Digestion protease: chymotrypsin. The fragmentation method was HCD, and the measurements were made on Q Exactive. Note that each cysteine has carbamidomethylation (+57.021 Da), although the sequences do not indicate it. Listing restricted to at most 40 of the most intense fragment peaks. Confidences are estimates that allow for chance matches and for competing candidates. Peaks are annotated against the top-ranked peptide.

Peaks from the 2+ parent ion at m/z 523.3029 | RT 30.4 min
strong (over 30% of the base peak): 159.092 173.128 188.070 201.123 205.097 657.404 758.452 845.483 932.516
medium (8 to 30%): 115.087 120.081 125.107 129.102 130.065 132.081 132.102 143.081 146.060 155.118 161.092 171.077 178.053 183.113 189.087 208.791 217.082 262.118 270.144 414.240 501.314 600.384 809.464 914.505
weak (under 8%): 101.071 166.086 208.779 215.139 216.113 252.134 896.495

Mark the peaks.
- 132.102: y1
- 161.092: int(ST-CO)
- 171.077: int(ST-H2O)
- 173.128: a2
- 183.113: b2-H2O
- 189.087: int(ST)
- 201.123: b2
- 270.144: b3-H2O
- 414.240: y8-H2O^2+
- 501.314: y4
- 600.384: y5
- 657.404: y6
- 758.452: y7
- 845.483: y8
- 896.495: b9-H2O
- 914.505: b9
- 932.516: y9

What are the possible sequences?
{"LSSTGVRVNL": 0.99}

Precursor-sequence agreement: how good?
Taking 523.3037 as the calculated m/z, the error equals -1.4 ppm.

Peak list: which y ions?
y1, y4, y5, y6, y7, y8 and y9.

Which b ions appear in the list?
b2 and b9.

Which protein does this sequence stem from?
VWFD domain-containing protein (A0A1I8GGF5), residues 911 to 920 (shared; other genes: 2).